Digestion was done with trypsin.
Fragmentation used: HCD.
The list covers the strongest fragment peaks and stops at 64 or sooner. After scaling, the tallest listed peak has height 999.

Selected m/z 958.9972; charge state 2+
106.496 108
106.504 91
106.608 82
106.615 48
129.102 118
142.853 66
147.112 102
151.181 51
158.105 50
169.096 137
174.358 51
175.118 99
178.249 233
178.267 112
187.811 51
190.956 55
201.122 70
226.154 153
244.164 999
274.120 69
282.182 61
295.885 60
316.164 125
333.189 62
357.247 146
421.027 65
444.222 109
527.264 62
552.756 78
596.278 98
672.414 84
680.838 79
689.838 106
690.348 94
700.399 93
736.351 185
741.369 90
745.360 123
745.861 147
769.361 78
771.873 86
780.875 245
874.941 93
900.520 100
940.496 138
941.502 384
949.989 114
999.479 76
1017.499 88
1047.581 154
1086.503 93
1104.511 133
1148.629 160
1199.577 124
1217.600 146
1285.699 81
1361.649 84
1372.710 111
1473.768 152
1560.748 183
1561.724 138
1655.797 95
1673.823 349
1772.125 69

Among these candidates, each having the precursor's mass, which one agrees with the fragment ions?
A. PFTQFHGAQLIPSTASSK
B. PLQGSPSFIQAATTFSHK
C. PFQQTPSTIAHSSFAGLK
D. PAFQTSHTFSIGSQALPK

D, sequence PAFQTSHTFSIGSQALPK. The matched b and y ions number 1 for A, 1 for B, 1 for C and 23 for D.

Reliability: confident
Annotated peaks:
147.112  y(1) +K
244.164  y(2) +P
357.247  y(3) +L
700.399  y(7)
900.520  y(9) +SI
1047.581  y(10) +F
1148.629  y(11) +T
1285.699  y(12) +H
1372.710  y(13) +S
1473.768  y(14) +T
874.941  y(16)^2 +FQ
169.096  b(2) +PA
316.164  b(3) +F
444.222  b(4) +Q
769.361  b(7) +TSH
1104.511  b(10) +TFS
552.756  b(10)^2
1217.600  b(11) +I
1361.649  b(13) +GS
745.360  b(14)^2 +Q
1560.748  b(15) +A
780.875  b(15)^2
1673.823  b(16) +L
129.102  y(1)-18
226.154  y(2)-18
527.264  b(5)-18
999.479  b(9)-18
1086.503  b(10)-18
1199.577  b(11)-18
736.351  b(14)-18^2
771.873  b(15)-18^2
1655.797  b(16)-18
741.369  a(7)
949.989  precursor-18^2
201.122  int. SI
282.182  int. ALP
745.861  b(14)^2 13C